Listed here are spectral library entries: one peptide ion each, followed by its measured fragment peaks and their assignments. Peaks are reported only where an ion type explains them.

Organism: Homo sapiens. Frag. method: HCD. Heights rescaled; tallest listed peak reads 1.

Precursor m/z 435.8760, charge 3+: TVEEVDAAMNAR
102.055=0.25 (E immonium)
104.053=0.18 (M immonium)
112.087=0.04 (R-NH3 immonium)
115.087=0.03 (internal-AA-CO)
143.081=0.04 (internal-AA)
158.092=0.15 (y1-NH3)
159.076=0.10 (internal-DA-CO)
173.128=0.53 (a2)
175.119=0.50 (y1)
183.113=0.05 (b2-H2O)
187.070=0.05 (internal-DA)
187.107=0.04 (internal-VD-CO)
201.124=0.32 (b2)
215.103=0.08 (internal-VD)
231.096=0.10 (internal-EE-CO)
241.081=0.11 (internal-EE-H2O)
246.123=0.08 (y4^2+)
246.156=0.10 (y2)
259.091=0.14 (internal-EE)
330.165=0.10 (b3)
340.150=0.10 (internal-VEE-H2O)
343.172=0.10 (y3-NH3)
358.159=0.10 (internal-VEE)
360.198=0.65 (y3)
459.209=0.20 (b4)
473.184=0.08 (internal-EEVD)
491.239=1.00 (y4)
558.273=0.05 (b5)
562.277=0.49 (y5)
633.314=0.21 (y6)
673.298=0.10 (b6)
748.337=0.13 (y7)
Estimated confidence: 99%

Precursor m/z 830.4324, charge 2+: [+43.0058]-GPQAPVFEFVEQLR
101.071=0.13 (Q immonium)
120.081=0.18 (F immonium)
175.119=0.23 (y1)
198.087=0.08 (b2)
268.165=0.06 (internal-APV)
297.155=0.18 (internal-PQA)
309.119=0.07 (b3-NH3)
326.145=0.35 (b3)
397.180=0.10 (b4)
416.261=0.07 (y3)
545.303=0.05 (y4)
620.308=0.07 (internal-PVFEF)
791.440=0.15 (y6)
920.478=0.09 (y7)
1067.551=0.20 (y8)
1263.672=1.00 (y10)
1334.709=0.17 (y11)
Estimated confidence: 99%

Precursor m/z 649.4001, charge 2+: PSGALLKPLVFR
120.081=0.07 (F immonium)
145.061=0.02 (internal-SG)
157.097=0.07 (a2)
167.081=0.05 (b2-H2O)
175.119=0.13 (y1)
183.148=0.03 (internal-PL-CO)
185.091=0.07 (b2)
211.143=0.04 (internal-PL)
216.097=0.06 (internal-SGA)
224.102=0.10 (b3-H2O)
242.113=0.17 (b3)
242.149=0.09 (internal-GAL)
242.185=0.03 (internal-LK)
285.155=0.16 (a4)
295.139=0.04 (b4-H2O)
305.159=0.02 (y2-NH3)
310.212=0.05 (internal-PLV)
313.150=0.39 (b4)
322.187=0.04 (y2)
329.181=0.07 (internal-SGAL)
355.233=0.02 (internal-GALL)
398.239=0.18 (a5)
408.223=0.09 (b5-H2O)
426.233=0.24 (b5)
438.307=0.02 (internal-KPLV)
493.326=0.02 (y8^2+)
511.323=0.18 (a6)
521.308=0.05 (b6-H2O)
528.850=0.03 (y9^2+)
534.339=0.01 (y4)
539.320=0.12 (b6)
557.359=0.10 (y10^2+)
600.876=0.12 (y11^2+)
614.366=0.04 (y5-NH3)
631.391=1.00 (y5)
640.394=0.03 (precursor-H2O^2+)
667.412=0.03 (b7)
742.464=0.02 (y6-NH3)
759.485=0.56 (y6)
872.569=0.55 (y7)
985.654=0.25 (y8)
1056.682=0.05 (y9)
1113.711=0.13 (y10)
1200.739=0.11 (y11)
Estimated confidence: 99%